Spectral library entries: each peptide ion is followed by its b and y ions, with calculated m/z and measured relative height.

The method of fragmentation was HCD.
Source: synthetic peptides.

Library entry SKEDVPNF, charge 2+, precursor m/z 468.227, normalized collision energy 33
166.086: 589 y1, 216.134: 280 b2, 230.606: 20 b4^2, 280.129: 310 y2, 328.666: 30 b6^2, 345.177: 170 b3, 377.182: 509 y3, 460.204: 490 b4,
476.250: 20 y4, 559.272: 999 b5, 656.325: 60 b6, 770.368: 100 b7

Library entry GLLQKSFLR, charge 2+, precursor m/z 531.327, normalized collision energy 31
171.113: 260 b2, 175.119: 180 y1, 284.197: 260 b3, 288.203: 50 y2, 325.703: 30 y5^2, 389.732: 110 y6^2, 412.255: 50 b4, 435.271: 130 y3,
446.274: 619 y7^2, 502.816: 120 y8^2, 522.303: 889 y4, 540.350: 10 b5, 627.382: 30 b6, 650.398: 999 y5, 774.451: 10 b7, 778.457: 809 y6,
887.535: 20 b8, 891.541: 350 y7

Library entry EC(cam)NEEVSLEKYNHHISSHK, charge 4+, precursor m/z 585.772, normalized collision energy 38
147.113: 999 y1, 284.172: 420 y2, 290.081: 220 b2, 354.693: 190 y6^2, 371.204: 290 y3, 458.236: 789 y4, 480.244: 120 y8^2, 527.271: 270 y13^3,
561.776: 280 y9^2, 571.320: 719 y5, 625.823: 559 y10^2, 690.344: 549 y11^2, 708.379: 579 y6, 746.886: 240 y12^2, 790.402: 879 y13^2, 839.937: 340 y14^2,
845.438: 400 y7, 904.458: 260 y15^2, 959.481: 370 y8, 1122.544: 400 y9

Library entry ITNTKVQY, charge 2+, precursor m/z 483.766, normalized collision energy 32
182.081: 999 y1, 215.139: 30 b2, 310.140: 110 y2, 329.182: 120 b3, 430.230: 140 b4, 558.325: 100 b5, 657.393: 190 b6, 785.452: 220 b7

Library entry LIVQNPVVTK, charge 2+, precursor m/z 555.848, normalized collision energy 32
147.113: 50 y1, 227.175: 769 b2, 248.160: 150 y2, 326.244: 70 b3, 347.229: 120 y3, 393.229: 50 y7^2, 442.764: 90 y8^2, 446.297: 10 y4,
454.302: 20 b4, 543.350: 390 y5, 568.345: 20 b5, 657.393: 460 y6, 785.452: 380 y7, 884.520: 999 y8, 997.604: 70 y9

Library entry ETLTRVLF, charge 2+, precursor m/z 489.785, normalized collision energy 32
166.086: 859 y1, 231.098: 130 b2, 279.170: 180 y2, 534.340: 260 y4, 601.330: 130 b5, 635.388: 959 y5, 700.399: 190 b6, 748.472: 999 y6,
813.483: 140 b7, 849.519: 140 y7

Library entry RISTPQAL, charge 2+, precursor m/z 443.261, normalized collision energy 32
132.102: 380 y1, 203.139: 250 y2, 270.192: 10 b2, 278.166: 50 b5^2, 342.195: 20 b6^2, 357.224: 40 b3, 377.714: 40 b7^2, 428.250: 40 y4,
458.272: 999 b4, 529.298: 20 y5, 555.325: 30 b5, 683.383: 689 b6, 754.421: 180 b7

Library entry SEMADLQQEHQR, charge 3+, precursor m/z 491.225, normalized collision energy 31
175.119: 183 y1, 217.082: 999 b2, 220.622: 12 y3^2, 303.178: 292 y2, 348.122: 73 b3, 349.172: 24 y5^2, 413.202: 97 y6^2, 440.236: 402 y3,
469.744: 500 y7^2, 527.257: 560 y8^2, 562.776: 779 y9^2, 569.279: 402 y4, 628.296: 755 y10^2, 692.817: 24 y11^2, 697.338: 731 y5, 825.396: 463 y6,
938.480: 146 y7, 1053.507: 207 y8, 1124.544: 85 y9

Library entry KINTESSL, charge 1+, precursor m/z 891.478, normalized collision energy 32
219.134: 170 y2, 306.166: 160 y3, 356.229: 639 b3, 457.277: 220 b4, 536.256: 150 y5, 586.320: 999 b5, 650.299: 200 y6, 673.352: 749 b6,
760.384: 480 b7

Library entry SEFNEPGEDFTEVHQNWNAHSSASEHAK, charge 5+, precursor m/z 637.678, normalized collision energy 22
217.082: 200 b2, 355.209: 10 y3, 364.150: 70 b3, 477.225: 20 y9^2, 478.193: 100 b4, 568.593: 30 y15^3, 601.615: 120 y16^3, 607.236: 460 b5,
642.321: 20 y6, 644.630: 110 y17^3, 662.805: 30 y12^2, 678.312: 569 y18^3, 719.827: 20 y13^2, 727.335: 370 y19^3, 729.353: 20 y7, 761.310: 60 b7,
765.677: 999 y20^3, 783.856: 30 y14^2, 808.691: 160 y21^3, 816.385: 40 y8, 827.699: 260 y22^3, 852.385: 50 y15^2, 860.050: 250 y23^3, 890.353: 30 b8,
1005.380: 40 b9, 1016.965: 10 y18^2

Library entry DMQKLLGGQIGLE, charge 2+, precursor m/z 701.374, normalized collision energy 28
148.060: 999 y1, 247.075: 220 b2, 261.145: 659 y2, 318.166: 410 y3, 375.133: 310 b3, 422.223: 20 b8^2, 431.250: 589 y4, 486.253: 280 b9^2,
503.228: 180 b4, 542.795: 160 b10^2, 559.309: 70 y5, 571.305: 350 b11^2, 578.340: 50 y11^2, 616.312: 609 b5, 627.847: 40 b12^2, 673.352: 350 y7,
729.396: 929 b6, 786.418: 390 b7, 843.439: 120 b8, 899.520: 100 y9, 971.498: 629 b9, 1027.615: 130 y10, 1084.582: 370 b10, 1141.603: 579 b11,
1155.673: 70 y11, 1254.688: 30 b12

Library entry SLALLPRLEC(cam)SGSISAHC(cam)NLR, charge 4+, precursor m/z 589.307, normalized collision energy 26
175.119: 24 y1, 201.123: 244 b2, 272.160: 134 b3, 350.171: 24 y5^2, 385.245: 49 b4, 429.206: 37 y7^2, 562.277: 24 y4, 619.633: 475 y16^3,
657.328: 256 y17^3, 695.023: 353 y18^3, 699.336: 49 y5, 718.702: 999 y19^3, 770.373: 37 y6, 857.405: 61 y7, 928.946: 24 y16^2

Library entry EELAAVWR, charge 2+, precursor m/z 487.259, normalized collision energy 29
175.119: 130 y1, 259.092: 340 b2, 358.216: 30 y6^2, 361.198: 340 y2, 372.177: 50 b3, 460.267: 440 y3, 531.304: 979 y4, 602.341: 999 y5,
715.425: 569 y6, 844.468: 30 y7

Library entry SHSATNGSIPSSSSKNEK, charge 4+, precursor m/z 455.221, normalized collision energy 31
147.113: 30 y1, 225.098: 130 b2, 312.130: 50 b3, 321.830: 160 y9^3, 328.143: 20 b7^2, 383.167: 50 b4, 390.198: 80 y3, 428.201: 10 b9^2,
433.714: 110 y8^2, 482.241: 999 y9^2, 484.215: 60 b5, 518.293: 20 y4, 538.783: 40 y10^2, 598.258: 20 b6, 605.325: 40 y5, 610.810: 20 y12^2,
655.279: 70 b7, 692.357: 50 y6, 742.311: 90 b8, 779.389: 160 y7, 866.421: 230 y8, 963.474: 80 y9